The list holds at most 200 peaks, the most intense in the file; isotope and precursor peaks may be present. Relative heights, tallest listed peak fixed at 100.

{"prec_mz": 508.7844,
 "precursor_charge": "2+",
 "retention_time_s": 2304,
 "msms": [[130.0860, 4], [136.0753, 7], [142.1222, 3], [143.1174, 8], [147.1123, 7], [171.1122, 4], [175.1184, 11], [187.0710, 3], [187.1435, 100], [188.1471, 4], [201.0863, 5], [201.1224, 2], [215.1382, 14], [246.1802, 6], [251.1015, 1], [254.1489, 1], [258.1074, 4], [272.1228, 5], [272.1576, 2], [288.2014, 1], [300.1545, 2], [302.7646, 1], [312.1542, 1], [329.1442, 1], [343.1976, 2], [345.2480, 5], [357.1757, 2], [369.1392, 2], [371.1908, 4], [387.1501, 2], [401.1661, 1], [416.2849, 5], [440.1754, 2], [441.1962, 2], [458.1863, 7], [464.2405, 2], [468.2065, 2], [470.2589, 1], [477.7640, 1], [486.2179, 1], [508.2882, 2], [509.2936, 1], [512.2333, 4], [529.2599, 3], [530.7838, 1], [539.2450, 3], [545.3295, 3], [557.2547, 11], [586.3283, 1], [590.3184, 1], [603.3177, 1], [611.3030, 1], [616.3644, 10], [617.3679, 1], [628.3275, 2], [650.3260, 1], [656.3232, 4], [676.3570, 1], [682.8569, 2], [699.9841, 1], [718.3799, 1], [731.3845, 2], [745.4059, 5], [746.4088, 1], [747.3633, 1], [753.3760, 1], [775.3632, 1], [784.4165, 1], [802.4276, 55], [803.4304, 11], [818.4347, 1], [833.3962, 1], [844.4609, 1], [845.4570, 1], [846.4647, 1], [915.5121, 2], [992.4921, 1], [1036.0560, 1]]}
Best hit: TLGEAEAVVK
Confidence: very high
PTMs: none | Formula: C44H77N11O16 | Calculated monoisotopic mass: 1015.5550 Da | Matched intensity: 74% | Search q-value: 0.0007 | Precursor neutral mass: 1015.554 Da | Residues the ladder does not order: none
Explained peaks: 147.1123 [y1+] | 246.1802 [y2+] | 345.2480 [y3+] | 416.2849 [y4+] | 545.3295 [y5+] | 616.3644 [y6+] | 745.4059 [y7+] | 802.4276 [y8+] | 915.5121 [y9+] | 215.1382 [b2+] | 272.1576 [b3+] | 130.0860 [y1-NH3+] | 784.4165 [y8-H2O+] | 254.1489 [b3-H2O+] | 753.3760 [b8-H2O+] | 187.1435 [a2+] | 143.1174 [LG-CO internal] | 171.1122 [LG internal] | 187.0710 [GE internal] | 201.0863 [EA internal] | 258.1074 [GEA internal] | 272.1228 [AEA internal] | 300.1545 [LGE internal] | 371.1908 [LGEA internal] | 387.1501 [GEAE internal] | 401.1661 [EAEA internal] | 188.1471 [a2+ 13C] | 617.3679 [y6+ 13C] | 746.4088 [y7+ 13C] | 803.4304 [y8+ 13C]

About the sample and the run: The digestion used trypsin. The measurements were made on Q Exactive.